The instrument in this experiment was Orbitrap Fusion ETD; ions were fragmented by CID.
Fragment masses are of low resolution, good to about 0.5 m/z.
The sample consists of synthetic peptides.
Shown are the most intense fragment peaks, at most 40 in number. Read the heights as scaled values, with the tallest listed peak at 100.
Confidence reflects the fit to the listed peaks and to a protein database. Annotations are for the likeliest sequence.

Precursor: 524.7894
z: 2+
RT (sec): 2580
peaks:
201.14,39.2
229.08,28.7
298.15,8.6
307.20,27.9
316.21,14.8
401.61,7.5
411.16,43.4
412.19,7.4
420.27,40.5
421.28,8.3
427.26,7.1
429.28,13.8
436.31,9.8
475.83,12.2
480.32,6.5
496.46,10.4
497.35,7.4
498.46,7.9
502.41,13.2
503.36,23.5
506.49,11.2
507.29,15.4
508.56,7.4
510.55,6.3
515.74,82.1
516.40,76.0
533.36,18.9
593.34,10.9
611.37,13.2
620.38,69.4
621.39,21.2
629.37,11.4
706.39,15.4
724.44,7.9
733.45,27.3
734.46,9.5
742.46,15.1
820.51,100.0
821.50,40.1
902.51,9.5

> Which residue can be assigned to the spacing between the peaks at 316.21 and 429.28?
The spacing of 113.07 matches leucine or isoleucine (L/I), whose residue mass is 113.08.

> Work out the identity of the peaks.
y2 +C[+57.0215]K: 307.20
y3 +I: 420.27
y4 +I: 533.36
y5 +S: 620.38
y6 +L: 733.45
y7 +S: 820.51
b2 +DL: 229.08
b3 +S: 316.21
b4 +L: 429.28
b6 +SI: 629.37
b7 +I: 742.46
b8 +C[+57.0215]: 902.51
b3-H2O: 298.15
b5-H2O: 498.46
b6-H2O: 611.37
b7-H2O: 724.44
a2: 201.14
y7^2 or b4-H2O: 411.16
precursor-H2O^2: 515.74
y3 iso1: 421.28
y5 iso1: 621.39
y6 iso1: 734.46
y7 iso1: 821.50

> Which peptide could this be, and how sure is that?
{"DLSLSIIC[+57.0215]K": "99%"}

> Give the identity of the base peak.
m/z 820.51 = y7; the last 7 residues (SLSIICK), charge 1+.

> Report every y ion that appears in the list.
y2, y3, y4, y5, y6 and y7.

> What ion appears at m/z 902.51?
The identity of the m/z 902.51 peak is b8: the first 8 residues (DLSLSIIC), charge 1+.

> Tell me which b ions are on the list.
b2, b3, b4, b6, b7 and b8.